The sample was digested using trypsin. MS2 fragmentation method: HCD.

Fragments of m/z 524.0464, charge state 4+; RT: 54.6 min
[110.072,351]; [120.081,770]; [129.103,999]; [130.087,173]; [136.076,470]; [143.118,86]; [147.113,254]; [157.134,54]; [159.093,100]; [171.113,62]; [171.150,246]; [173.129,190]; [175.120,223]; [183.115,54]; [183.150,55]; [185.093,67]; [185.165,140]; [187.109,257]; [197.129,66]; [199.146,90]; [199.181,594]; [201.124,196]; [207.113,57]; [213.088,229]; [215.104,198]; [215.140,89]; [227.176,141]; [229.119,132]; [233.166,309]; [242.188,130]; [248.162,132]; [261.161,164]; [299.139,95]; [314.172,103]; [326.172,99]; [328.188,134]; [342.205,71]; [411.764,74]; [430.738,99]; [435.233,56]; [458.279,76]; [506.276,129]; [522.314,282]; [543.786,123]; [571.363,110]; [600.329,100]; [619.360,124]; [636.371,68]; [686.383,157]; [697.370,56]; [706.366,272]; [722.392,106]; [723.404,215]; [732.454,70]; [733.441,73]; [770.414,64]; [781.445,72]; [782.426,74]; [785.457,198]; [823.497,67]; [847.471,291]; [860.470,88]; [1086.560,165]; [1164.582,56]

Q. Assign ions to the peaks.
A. y1+ (147.113); y2+ (248.162); y5+ (636.371); y6+ (723.404); y7+ (860.470); y7++ (430.738); y9+ (1086.560); y9++ (543.786); y10++ (600.329); y12++ (706.366); y13++ (770.414); b2+ (227.176); b3+ (342.205); y1-H2O+ (129.103); y1-NH3+ (130.087); y12-H2O++ (697.370); a2+ (199.181); int(PDL) (326.172); int(LDV) (328.188); immonium H (110.072); immonium F (120.081)

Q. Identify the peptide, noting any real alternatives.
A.
  LLDVLKPDLPEHSFLQTK (very high, 99%)

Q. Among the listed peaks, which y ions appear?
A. y1, y2, y5, y6, y7, y9, y10, y12 and y13.

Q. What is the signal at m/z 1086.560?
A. The ion observed at m/z 1086.560 is y9+. It represents the last 9 residues (PEHSFLQTK), charge 1+.